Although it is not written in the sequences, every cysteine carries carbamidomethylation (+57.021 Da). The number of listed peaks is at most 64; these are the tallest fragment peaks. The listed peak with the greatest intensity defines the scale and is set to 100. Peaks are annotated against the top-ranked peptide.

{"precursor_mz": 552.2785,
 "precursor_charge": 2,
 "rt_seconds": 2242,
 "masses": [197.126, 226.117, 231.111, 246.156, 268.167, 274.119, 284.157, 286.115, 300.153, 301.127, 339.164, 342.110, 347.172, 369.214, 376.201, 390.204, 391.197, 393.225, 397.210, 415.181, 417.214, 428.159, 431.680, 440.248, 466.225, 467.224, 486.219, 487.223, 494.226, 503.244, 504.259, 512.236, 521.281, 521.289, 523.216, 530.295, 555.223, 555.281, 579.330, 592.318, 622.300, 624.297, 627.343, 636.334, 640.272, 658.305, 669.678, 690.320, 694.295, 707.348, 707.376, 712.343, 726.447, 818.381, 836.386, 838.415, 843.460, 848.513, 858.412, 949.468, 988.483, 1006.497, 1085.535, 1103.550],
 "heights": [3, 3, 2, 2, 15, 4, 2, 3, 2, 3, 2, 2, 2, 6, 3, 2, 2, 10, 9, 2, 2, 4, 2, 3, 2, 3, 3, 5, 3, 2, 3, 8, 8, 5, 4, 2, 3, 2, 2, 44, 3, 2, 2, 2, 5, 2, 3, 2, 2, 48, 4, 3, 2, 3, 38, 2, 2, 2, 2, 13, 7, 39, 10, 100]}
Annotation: 246.156 = y2; 268.167 = b3; 347.172 = AQF internal; 369.214 = a4; 376.201 = y3-NH3; 393.225 = y3; 397.210 = b4; 415.181 = GLED internal; 494.226 = b5-H2O; 504.259 = y4-NH3; 512.236 = b5; 521.281 = y4; 592.318 = y5; 690.320 = y6-NH3; 694.295 = b7-NH3; 707.348 = y6; 818.381 = y7-H2O; 836.386 = y7; 858.412 = b8; 949.468 = y8; 988.483 = y9-H2O; 1006.497 = y9; 1103.550 = prec
Matches:
  PGLEDAQFAR 0.99
Elemental formula: C48H74N14O16; Monoisotopic mass: 1102.5407 Da; Bonds covered: 8 of 9; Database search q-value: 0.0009; Protein: Methylenetetrahydrofolate--tRNA-(uracil-5-)-methyltransferase TrmFO (trmFO, Q9A566); Location: 321-330; Precursor neutral mass: 1102.542 Da; Order taken from the database: A9-R10

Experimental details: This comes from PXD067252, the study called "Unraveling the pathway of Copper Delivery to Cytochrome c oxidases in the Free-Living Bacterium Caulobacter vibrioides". The sample is from Caulobacter vibrioides NA1000. Sample conditions: strain: NA1000; material: whole cells. Protein cleavage by trypsin. The mass spectrometer was timsTOF Pro.